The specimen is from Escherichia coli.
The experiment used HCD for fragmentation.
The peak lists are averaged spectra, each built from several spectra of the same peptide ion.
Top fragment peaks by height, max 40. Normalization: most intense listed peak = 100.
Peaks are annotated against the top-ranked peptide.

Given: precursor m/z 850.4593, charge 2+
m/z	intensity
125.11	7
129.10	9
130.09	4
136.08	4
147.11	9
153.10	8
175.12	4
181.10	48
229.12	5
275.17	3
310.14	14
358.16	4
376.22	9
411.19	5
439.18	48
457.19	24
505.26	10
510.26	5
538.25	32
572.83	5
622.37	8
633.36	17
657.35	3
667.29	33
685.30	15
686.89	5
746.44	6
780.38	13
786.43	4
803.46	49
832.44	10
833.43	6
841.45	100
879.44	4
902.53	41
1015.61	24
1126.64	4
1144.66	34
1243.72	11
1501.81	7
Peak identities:
precursor-H2O^2 841.45
y(7) 803.46
b(2)-H2O 181.10
b(4)-H2O 439.18
y(8) 902.53
y(10) 1144.66
b(6)-H2O 667.29
b(5)-H2O 538.25
y(9) 1015.61
b(4) 457.19
y(5) 633.36
b(6) 685.30
b(3)-H2O 310.14
b(7)-H2O 780.38
y(11) 1243.72
y(4) 505.26
y(1)-H2O 129.10
y(1) 147.11
y(3) 376.22
y(11)^2 622.37
y(13) 1501.81
y(6) 746.44
y(12)^2 686.89
internal-EV 229.12
y(10)^2 572.83
y(1)-NH3 130.09
internal-EEV 358.16
y(10)-H2O 1126.64
b(8)-H2O 879.44
y(7)-NH3 786.43
y(2) 275.17
Candidate: [Acetyl]-VGEEVEIVGIKETQK (confidence 0.99)
Formula: C74H126N18O27; Calculated mass: 1698.9040 Da; Cleavages seen: 13 of 14